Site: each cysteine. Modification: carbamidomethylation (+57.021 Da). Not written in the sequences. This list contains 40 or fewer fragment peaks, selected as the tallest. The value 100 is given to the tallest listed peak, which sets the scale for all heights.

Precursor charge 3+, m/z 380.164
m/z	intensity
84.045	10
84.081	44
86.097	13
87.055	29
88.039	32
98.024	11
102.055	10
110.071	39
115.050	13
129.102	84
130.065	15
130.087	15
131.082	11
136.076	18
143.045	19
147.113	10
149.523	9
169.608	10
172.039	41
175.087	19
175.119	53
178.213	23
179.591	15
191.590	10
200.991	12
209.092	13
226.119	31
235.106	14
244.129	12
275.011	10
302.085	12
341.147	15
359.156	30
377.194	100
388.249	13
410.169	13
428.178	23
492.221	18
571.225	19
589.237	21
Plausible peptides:
#1 DKDSSNDW[Oxidation]R, almost certain
PTMs: oxidation on W8; Molecular formula: C45H67N15O20; Theoretical neutral mass: 1137.4687 Da; Matched intensity: 45%
Marked peaks: 377.19 [y2], 175.12 [y1], 84.08 [imm K-NH3], 88.04 [a1], 226.12 [b2-H2O], 359.16 [b3], 87.06 [imm N], 428.18 [b4-H2O], 589.24 [y4-NH3], 492.22 [y3], 341.15 [b3-H2O], 244.13 [b2]

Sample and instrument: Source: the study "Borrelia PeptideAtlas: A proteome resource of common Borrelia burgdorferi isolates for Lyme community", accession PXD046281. Sample origin: Borreliella burgdorferi. Sample details: run type: fraction series; strain: B31-5A4; extract: total proteome, high pH reversed-phase fractionation; fraction: fraction 2.